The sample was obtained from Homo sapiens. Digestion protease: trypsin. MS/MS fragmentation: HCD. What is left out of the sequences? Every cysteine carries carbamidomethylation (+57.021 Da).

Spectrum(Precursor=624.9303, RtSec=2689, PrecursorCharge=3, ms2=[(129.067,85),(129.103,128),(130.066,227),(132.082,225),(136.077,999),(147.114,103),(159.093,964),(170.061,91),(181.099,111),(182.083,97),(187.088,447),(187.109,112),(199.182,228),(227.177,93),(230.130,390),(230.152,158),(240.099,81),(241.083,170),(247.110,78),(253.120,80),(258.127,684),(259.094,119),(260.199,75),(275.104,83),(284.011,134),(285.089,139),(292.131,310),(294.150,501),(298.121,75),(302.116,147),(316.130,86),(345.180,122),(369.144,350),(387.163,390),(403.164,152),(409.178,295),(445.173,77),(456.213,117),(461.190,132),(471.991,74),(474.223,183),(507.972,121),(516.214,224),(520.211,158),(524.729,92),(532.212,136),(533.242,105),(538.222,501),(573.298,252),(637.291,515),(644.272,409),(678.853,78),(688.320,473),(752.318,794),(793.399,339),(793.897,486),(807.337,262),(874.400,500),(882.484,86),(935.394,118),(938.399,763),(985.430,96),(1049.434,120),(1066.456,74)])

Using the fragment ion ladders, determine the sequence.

Since the precursor at m/z 624.9303 has charge 3+, its neutral mass is 1871.769 Da.

y ladder as read from the C-terminus, with water plus a proton (19.018) as the base:
y1 147.114: +128.096 = K
y2 294.150: +147.036 = M(+15.99)
y3 409.178: +115.028 = D
y4 538.222: +129.044 = E
y5 637.291: +99.069 = V
y6 752.318: +115.027 = D
y7 938.399: +186.081 = W
y8 1066.456: +128.057 = Q
From the last y ion up to MH+: 806.32 = residues not identified by this step

b series, reading in from the N-terminus, initial value a proton (1.007):
b2 258.127: +257.120 = a gap, perhaps A + W, or E + K, or E + Q
b4 516.214: +258.087 = perhaps E + E
b5 644.272: +128.058 = Q
b6 807.337: +163.065 = Y
b7 935.394: +128.057 = Q

The steps fix {257.120}{258.087}QYQWDVEDM(+15.99)K, where a mass stands for residues that they leave open.

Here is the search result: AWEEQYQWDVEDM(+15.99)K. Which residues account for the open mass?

AW weighs 257.116, for the gap of 257.120.
EE weighs 258.085, for the gap of 258.087.
Calculated mass 1871.767 Da; observed 1871.769 Da.

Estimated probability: 99%
Explained peaks: y1-18 = 129.103 | imm(Y) = 136.077 | y1 = 147.114 | imm(W) = 159.093 | a2 = 230.130 | y2-64 = 230.152 | internal EE-18 = 241.083 | b2 = 258.127 | internal EE = 259.094 | internal QY = 292.131 | y2 = 294.150 | internal WE-18 = 298.121 | internal WD = 302.116 | internal WE = 316.130 | y3-64 = 345.180 | y3 = 409.178 | internal WEE = 445.173 | y7-17(2+) = 461.190 | y4-64 = 474.223 | b4 = 516.214 | y4-18 = 520.211 | y8-18(2+) = 524.729 | y4 = 538.222 | y5 = 637.291 | b5 = 644.272 | y6-64 = 688.320 | y6 = 752.318 | b6 = 807.337 | y7-64 = 874.400 | b7 = 935.394 | y7 = 938.399 | y8-17 = 1049.434 | y8 = 1066.456